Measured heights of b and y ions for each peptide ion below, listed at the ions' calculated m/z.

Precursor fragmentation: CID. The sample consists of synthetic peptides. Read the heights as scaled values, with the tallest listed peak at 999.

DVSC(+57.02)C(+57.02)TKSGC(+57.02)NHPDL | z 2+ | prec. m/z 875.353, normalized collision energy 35
- 247.129=13 [y_2+]
- 302.135=24 [b_3+]
- 344.182=127 [y_3+]
- 426.173=9 [b_7++]
- 462.165=47 [b_4+]
- 481.241=49 [y_4+]
- 498.200=91 [b_9++]
- 514.235=127 [y_9++]
- 578.215=18 [b_10++]
- 595.283=101 [y_5+]
- 622.196=15 [b_5+]
- 644.774=50 [y_11++]
- 703.766=210 [b_12++]
- 723.244=68 [b_6+]
- 724.789=204 [y_12++]
- 752.292=227 [b_13++]
- 755.314=86 [y_6+]
- 768.305=600 [y_13++]
- 809.806=999 [b_14++]
- 812.336=192 [y_7+]
- 817.840=533 [y_14++]
- 851.339=68 [b_7+]
- 899.368=215 [y_8+]
- 938.371=36 [b_8+]
- 1027.463=208 [y_9+]
- 1128.510=126 [y_10+]
- 1155.423=24 [b_10+]
- 1269.466=113 [b_11+]
- 1288.541=85 [y_11+]
- 1406.525=304 [b_12+]
- 1448.572=38 [y_12+]
- 1535.604=18 [y_13+]

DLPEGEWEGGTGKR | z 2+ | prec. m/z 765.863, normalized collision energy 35
- 229.118=2 [b_2+]
- 303.214=2 [y_2+]
- 326.171=3 [b_3+]
- 360.235=7 [y_3+]
- 445.728=5 [y_8++]
- 455.214=4 [b_4+]
- 461.283=7 [y_4+]
- 510.249=8 [y_9++]
- 512.235=4 [b_5+]
- 518.305=14 [y_5+]
- 538.760=58 [y_10++]
- 575.326=86 [y_6+]
- 603.281=13 [y_11++]
- 641.278=12 [b_6+]
- 651.807=999 [y_12++]
- 704.369=51 [y_7+]
- 708.349=316 [y_13++]
- 827.357=8 [b_7+]
- 890.448=92 [y_8+]
- 956.400=13 [b_8+]
- 1013.421=4 [b_9+]
- 1019.490=17 [y_9+]
- 1070.443=3 [b_10+]
- 1076.512=76 [y_10+]
- 1171.490=3 [b_11+]
- 1205.555=20 [y_11+]
- 1228.512=1 [b_12+]
- 1302.607=43 [y_12+]
- 1356.607=7 [b_13+]

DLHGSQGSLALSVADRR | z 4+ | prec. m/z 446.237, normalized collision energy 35
- 166.114=140 [y_2++]
- 173.100=27 [y_4+++]
- 175.119=89 [y_1+]
- 206.122=1 [y_5+++]
- 212.103=14 [b_4++]
- 223.627=6 [y_3++]
- 229.118=32 [b_2+]
- 235.133=13 [y_6+++]
- 259.146=21 [y_4++]
- 272.828=31 [y_7+++]
- 296.507=48 [y_8+++]
- 308.680=52 [y_5++]
- 319.648=129 [b_6++]
- 331.220=475 [y_2+]
- 334.201=240 [y_9+++]
- 348.159=76 [b_7++]
- 352.196=249 [y_6++]
- 363.212=137 [y_10+++]
- 366.177=67 [b_3+]
- 382.219=251 [y_11+++]
- 391.675=199 [b_8++]
- 408.738=770 [y_7++]
- 423.199=72 [b_4+]
- 444.257=3 [y_8++]
- 453.916=11 [y_13+++]
- 483.736=162 [b_10++]
- 500.799=673 [y_9++]
- 510.231=70 [b_5+]
- 517.284=40 [y_4+]
- 518.610=59 [y_15+++]
- 536.609=15 [b_16+++]
- 540.278=78 [b_11++]
- 544.315=379 [y_10++]
- 556.304=23 [y_16+++]
- 572.825=999 [y_11++]
- 583.794=98 [b_12++]
- 616.353=21 [y_5+]
- 633.328=13 [b_13++]
- 636.855=11 [y_12++]
- 638.289=73 [b_6+]
- 668.846=19 [b_14++]
- 680.371=13 [y_13++]
- 695.311=80 [b_7+]
- 703.385=8 [y_6+]
- 726.360=28 [b_15++]
- 777.411=7 [y_15++]
- 782.343=93 [b_8+]
- 816.469=2 [y_7+]
- 895.427=19 [b_9+]
- 966.464=4 [b_10+]

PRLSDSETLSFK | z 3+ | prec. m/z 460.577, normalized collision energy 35
- 147.113=49 [y_1+]
- 184.126=5 [b_3++]
- 191.110=5 [y_3++]
- 227.642=34 [b_4++]
- 247.652=37 [y_4++]
- 254.161=77 [b_2+]
- 285.156=368 [b_5++]
- 294.181=97 [y_2+]
- 298.176=206 [y_5++]
- 328.672=234 [b_6++]
- 362.697=38 [y_6++]
- 367.245=40 [b_3+]
- 381.213=506 [y_3+]
- 393.193=613 [b_7++]
- 406.213=112 [y_7++]
- 443.717=443 [b_8++]
- 454.277=292 [b_4+]
- 463.727=2 [y_8++]
- 494.297=443 [y_4+]
- 500.259=133 [b_9++]
- 507.243=26 [y_9++]
- 543.775=93 [b_10++]
- 563.785=50 [y_10++]
- 569.304=313 [b_5+]
- 595.345=999 [y_5+]
- 617.309=105 [b_11++]
- 641.836=89 [y_11++]
- 656.336=146 [b_6+]
- 724.388=145 [y_6+]
- 785.379=190 [b_7+]
- 811.420=98 [y_7+]
- 886.427=48 [b_8+]
- 926.447=10 [y_8+]
- 999.511=2 [b_9+]
- 1013.479=5 [y_9+]
- 1086.543=1 [b_10+]

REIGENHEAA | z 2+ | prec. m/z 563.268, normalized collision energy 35
- 286.151=9 [b_2+]
- 290.135=5 [y_3+]
- 335.643=1 [y_6++]
- 364.154=2 [y_7++]
- 399.235=11 [b_3+]
- 418.704=190 [b_7++]
- 420.696=1 [y_8++]
- 427.194=29 [y_4+]
- 456.257=7 [b_4+]
- 483.225=999 [b_8++]
- 518.744=795 [b_9++]
- 541.237=42 [y_5+]
- 585.299=81 [b_5+]
- 670.279=3 [y_6+]
- 699.342=77 [b_6+]
- 727.301=13 [y_7+]
- 836.401=88 [b_7+]
- 840.385=7 [y_8+]
- 965.444=6 [b_8+]
- 969.427=1 [y_9+]

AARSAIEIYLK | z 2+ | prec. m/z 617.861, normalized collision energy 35
- 229.130=10 [b_5++]
- 260.197=160 [y_2+]
- 285.672=7 [b_6++]
- 299.183=39 [b_3+]
- 333.197=8 [y_5++]
- 350.193=5 [b_7++]
- 386.215=13 [b_4+]
- 406.735=89 [b_8++]
- 423.260=249 [y_3+]
- 425.258=19 [y_7++]
- 457.252=36 [b_5+]
- 488.267=122 [b_9++]
- 536.344=372 [y_4+]
- 544.809=35 [b_10++]
- 570.336=94 [b_6+]
- 582.343=32 [y_10++]
- 665.387=65 [y_5+]
- 699.378=735 [b_7+]
- 778.471=29 [y_6+]
- 812.462=716 [b_8+]
- 849.508=28 [y_7+]
- 936.540=102 [y_8+]
- 975.526=999 [b_9+]
- 1088.610=742 [b_10+]

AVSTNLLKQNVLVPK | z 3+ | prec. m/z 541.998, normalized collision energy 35
- 171.113=42 [b_2+]
- 172.121=3 [y_3++]
- 228.663=3 [y_4++]
- 244.166=85 [y_2+]
- 258.145=3 [b_3+]
- 278.197=2 [y_5++]
- 335.218=2 [y_6++]
- 343.234=50 [y_3+]
- 359.193=8 [b_4+]
- 399.248=9 [y_7++]
- 414.253=8 [b_8++]
- 456.318=170 [y_4+]
- 463.295=44 [y_8++]
- 473.235=8 [b_5+]
- 519.837=20 [y_9++]
- 555.386=20 [y_5+]
- 576.379=46 [y_10++]
- 584.838=213 [b_11++]
- 586.320=19 [b_6+]
- 633.401=51 [y_11++]
- 669.429=11 [y_6+]
- 683.924=43 [y_12++]
- 699.404=20 [b_7+]
- 727.440=999 [y_13++]
- 776.975=36 [y_14++]
- 797.488=12 [y_7+]
- 827.499=6 [b_8+]
- 925.583=1 [y_8+]
- 955.557=2 [b_9+]
- 1038.667=1 [y_9+]
- 1069.600=1 [b_10+]
- 1151.751=1 [y_10+]
- 1168.668=1 [b_11+]
- 1265.794=1 [y_11+]
- 1281.753=1 [b_12+]
- 1380.821=1 [b_13+]

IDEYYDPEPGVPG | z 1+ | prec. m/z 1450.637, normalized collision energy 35
- 426.235=7 [y_5+]
- 521.224=2 [b_4+]
- 555.277=1 [y_6+]
- 652.330=51 [y_7+]
- 684.288=6 [b_5+]
- 767.357=13 [y_8+]
- 799.314=21 [b_6+]
- 896.367=2 [b_7+]
- 930.420=5 [y_9+]
- 1025.410=156 [b_8+]
- 1093.484=2 [y_10+]
- 1122.463=3 [b_9+]
- 1179.484=20 [b_10+]
- 1222.526=3 [y_11+]
- 1278.552=999 [b_11+]
- 1337.553=1 [y_12+]
- 1375.605=11 [b_12+]